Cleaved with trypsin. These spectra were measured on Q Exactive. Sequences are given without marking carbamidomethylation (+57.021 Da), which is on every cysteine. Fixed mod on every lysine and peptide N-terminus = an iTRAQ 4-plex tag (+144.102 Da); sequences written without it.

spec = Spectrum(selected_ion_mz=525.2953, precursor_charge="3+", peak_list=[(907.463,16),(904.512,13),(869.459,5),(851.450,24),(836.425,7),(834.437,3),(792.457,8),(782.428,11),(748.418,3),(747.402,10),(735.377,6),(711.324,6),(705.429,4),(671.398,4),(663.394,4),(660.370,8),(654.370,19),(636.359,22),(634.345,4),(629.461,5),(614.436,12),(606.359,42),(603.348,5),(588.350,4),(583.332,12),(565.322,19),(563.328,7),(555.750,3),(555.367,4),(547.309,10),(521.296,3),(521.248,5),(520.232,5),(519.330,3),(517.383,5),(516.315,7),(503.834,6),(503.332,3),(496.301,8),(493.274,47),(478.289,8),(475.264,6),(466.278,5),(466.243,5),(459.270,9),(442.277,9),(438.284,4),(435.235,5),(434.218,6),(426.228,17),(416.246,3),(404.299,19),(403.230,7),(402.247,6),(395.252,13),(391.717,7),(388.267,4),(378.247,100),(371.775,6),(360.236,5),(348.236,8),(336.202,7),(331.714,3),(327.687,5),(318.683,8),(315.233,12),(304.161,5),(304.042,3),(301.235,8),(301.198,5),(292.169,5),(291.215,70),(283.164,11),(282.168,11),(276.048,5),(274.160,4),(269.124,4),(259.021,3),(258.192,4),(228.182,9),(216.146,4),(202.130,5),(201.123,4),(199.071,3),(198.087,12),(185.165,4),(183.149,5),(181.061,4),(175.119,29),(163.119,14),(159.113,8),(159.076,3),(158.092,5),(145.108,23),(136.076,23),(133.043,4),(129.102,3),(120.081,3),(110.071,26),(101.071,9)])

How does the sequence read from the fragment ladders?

With a charge of 3+, the precursor at m/z 525.2953 amounts to 1572.864 Da as a neutral molecule.

The y series is read from the C-terminus and starts from water plus a proton (19.018):
y1 291.215: +272.197 = K(+144.10)
y2 378.247: +87.032 = S
y3 493.274: +115.027 = D
y4 606.359: +113.085 = L/I
y5 705.429: +99.070 = V
y6 792.457: +87.028 = S
Step from the last y ion to MH+: 781.41 = a gap, left open

b series, N-terminal end first, starting from the mass of a proton (1.007):
b1 282.168: +281.161 = H with the terminal +144.10
b2 395.252: +113.084 = L/I
b3 496.301: +101.049 = T
b4 583.332: +87.031 = S
b5 654.370: +71.038 = A
b6 782.428: +128.058 = Q
b7 869.459: +87.031 = S

The matching sequence is HLTSAQSVLDSK, which has a calculated mass of 1572.872 Da. Caveat: nothing in these steps tells L from I.

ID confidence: 99%
Fragment annotation: 101.071 -> imm(Q), 110.071 -> imm(H), 145.108 -> whole tag, 159.076 -> internal SA, 282.168 -> b_1, 283.164 -> b_4-H2O(2+), 291.215 -> y_1, 292.169 -> b_4(2+), 318.683 -> b_5-H2O(2+), 327.687 -> b_5(2+), 360.236 -> y_2-H2O, 378.247 -> y_2, 391.717 -> b_6(2+), 395.252 -> b_2, 426.228 -> b_7-H2O(2+), 435.235 -> b_7(2+), 475.264 -> y_3-H2O, 478.289 -> b_3-H2O, 493.274 -> y_3, 496.301 -> b_3, 565.322 -> b_4-H2O, 583.332 -> b_4, 588.350 -> y_4-H2O, 606.359 -> y_4, 636.359 -> b_5-H2O, 654.370 -> b_5, 705.429 -> y_5, 782.428 -> b_6, 792.457 -> y_6, 851.450 -> b_7-H2O, 869.459 -> b_7